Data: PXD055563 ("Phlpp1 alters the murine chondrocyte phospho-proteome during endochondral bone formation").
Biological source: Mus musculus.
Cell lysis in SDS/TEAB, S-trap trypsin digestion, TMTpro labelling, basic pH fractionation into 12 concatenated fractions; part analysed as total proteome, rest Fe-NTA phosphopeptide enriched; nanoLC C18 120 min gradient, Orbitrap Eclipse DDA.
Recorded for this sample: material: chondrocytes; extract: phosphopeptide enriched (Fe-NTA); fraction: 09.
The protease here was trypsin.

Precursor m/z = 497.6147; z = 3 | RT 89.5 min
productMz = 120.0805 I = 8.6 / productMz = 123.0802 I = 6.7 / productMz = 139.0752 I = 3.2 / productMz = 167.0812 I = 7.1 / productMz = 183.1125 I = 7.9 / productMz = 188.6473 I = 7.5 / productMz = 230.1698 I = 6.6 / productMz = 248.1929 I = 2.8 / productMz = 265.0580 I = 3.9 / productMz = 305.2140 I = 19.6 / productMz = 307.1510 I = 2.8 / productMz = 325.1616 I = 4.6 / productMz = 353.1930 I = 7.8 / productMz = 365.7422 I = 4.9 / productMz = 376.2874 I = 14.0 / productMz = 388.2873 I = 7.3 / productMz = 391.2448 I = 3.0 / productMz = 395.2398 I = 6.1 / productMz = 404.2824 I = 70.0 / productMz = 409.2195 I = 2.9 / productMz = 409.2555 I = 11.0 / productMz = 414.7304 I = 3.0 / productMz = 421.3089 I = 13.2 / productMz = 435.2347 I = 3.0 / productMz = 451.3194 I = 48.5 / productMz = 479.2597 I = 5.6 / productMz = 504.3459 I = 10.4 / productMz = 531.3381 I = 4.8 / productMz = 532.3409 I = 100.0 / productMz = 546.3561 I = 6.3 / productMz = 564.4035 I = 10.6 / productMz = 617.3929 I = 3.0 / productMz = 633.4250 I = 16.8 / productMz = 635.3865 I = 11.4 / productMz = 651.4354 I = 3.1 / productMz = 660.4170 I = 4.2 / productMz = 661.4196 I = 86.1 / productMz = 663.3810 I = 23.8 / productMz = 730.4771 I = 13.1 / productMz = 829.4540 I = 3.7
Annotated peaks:
- 451.3194: y1
- 564.4035: y2
- 414.7304: y4^2+
- 404.2824: b1
- 532.3409: b2
- 663.3810: b3
- 633.4250: y3-H3PO4
- 730.4771: y4-H3PO4
- 365.7422: y4-H3PO4^2+
- 829.4540: b5-H3PO4
- 376.2874: a1
- 504.3459: a2
- 635.3865: a3
- 265.0580: internal PS[+79.9663]
- 305.2140: tag ion
Ranking:
* [+304.2071]-VQMPS[+79.9663]LK[+304.2071] (prob. 99%)
Modified residues: a TMTpro tag on the N-terminus, phosphorylation on S5 and a TMTpro tag on K7
Molecular formula: C51[13C]14H114N11[15N]4O19PS
Calculated monoisotopic mass: 1489.8225 Da
Error: -0.1 ppm
Taxon: Mus musculus